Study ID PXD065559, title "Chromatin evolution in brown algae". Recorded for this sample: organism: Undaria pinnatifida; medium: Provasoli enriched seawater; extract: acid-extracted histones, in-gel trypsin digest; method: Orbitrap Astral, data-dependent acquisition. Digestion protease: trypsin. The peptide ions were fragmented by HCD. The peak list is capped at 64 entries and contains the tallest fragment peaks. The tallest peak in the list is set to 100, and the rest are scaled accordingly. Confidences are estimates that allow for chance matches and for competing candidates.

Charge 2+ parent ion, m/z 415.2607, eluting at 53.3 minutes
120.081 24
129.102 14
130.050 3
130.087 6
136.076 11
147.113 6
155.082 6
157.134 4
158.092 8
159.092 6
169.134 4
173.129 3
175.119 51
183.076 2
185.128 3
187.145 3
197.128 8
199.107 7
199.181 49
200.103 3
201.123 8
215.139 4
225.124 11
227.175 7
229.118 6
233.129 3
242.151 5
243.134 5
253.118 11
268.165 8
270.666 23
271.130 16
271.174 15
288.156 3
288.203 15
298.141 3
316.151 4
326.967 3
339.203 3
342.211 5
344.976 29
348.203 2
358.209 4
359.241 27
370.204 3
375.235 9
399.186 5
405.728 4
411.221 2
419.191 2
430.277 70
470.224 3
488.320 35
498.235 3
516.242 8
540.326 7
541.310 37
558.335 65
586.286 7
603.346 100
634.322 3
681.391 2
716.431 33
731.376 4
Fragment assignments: {"175.119": "y1", "288.203": "y2", "375.235": "y3", "488.320": "y4", "603.346": "y5", "716.431": "y6", "227.175": "b2", "158.092": "y1-NH3", "271.174": "y2-NH3", "358.209": "y3-NH3", "199.181": "a2", "298.141": "internal-DLS-H2O", "316.151": "internal-DLS"}
Matches:
- IIDLSLR, 0.99
Bonds covered: 6 of 6; Precursor neutral mass: 828.507 Da